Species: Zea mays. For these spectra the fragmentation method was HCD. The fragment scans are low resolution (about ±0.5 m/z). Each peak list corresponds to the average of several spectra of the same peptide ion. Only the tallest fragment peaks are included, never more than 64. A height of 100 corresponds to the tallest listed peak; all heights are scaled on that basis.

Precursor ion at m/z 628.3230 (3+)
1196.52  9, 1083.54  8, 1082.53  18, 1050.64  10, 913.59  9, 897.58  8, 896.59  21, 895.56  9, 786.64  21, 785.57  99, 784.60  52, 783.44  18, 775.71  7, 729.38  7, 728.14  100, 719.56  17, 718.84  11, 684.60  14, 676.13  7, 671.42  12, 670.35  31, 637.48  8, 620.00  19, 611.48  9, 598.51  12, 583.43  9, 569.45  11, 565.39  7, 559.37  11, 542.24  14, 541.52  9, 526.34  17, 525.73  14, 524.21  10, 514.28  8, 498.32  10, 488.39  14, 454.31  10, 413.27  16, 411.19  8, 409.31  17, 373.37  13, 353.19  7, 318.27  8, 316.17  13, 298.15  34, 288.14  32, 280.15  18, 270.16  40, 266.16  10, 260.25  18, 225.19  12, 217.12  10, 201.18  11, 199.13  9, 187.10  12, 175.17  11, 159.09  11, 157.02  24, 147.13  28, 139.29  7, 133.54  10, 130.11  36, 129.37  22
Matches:
  EWLSETSHQPTVDIIK (secure, 99%)
Mods: none
Molecular formula: C84H131N21O28
What each peak is: 147.13 y1 | 260.25 y2 | 373.37 y3 | 488.39 y4 | 785.57 y7 | 913.59 y8 | 1050.64 y9 | 525.73 y9^2 | 620.00 y11^2 | 684.60 y12^2 | 728.14 y13^2 | 784.60 y14^2 | 316.17 b2 | 598.51 b10^2 | 130.11 y1-NH3 | 775.71 y14-H2O^2 | 298.15 b2-H2O | 411.19 b3-H2O | 498.32 b4-H2O | 288.14 a2 | 569.45 y10^2 or y5-H2O | 159.09 imm(W) | 786.64 y7+i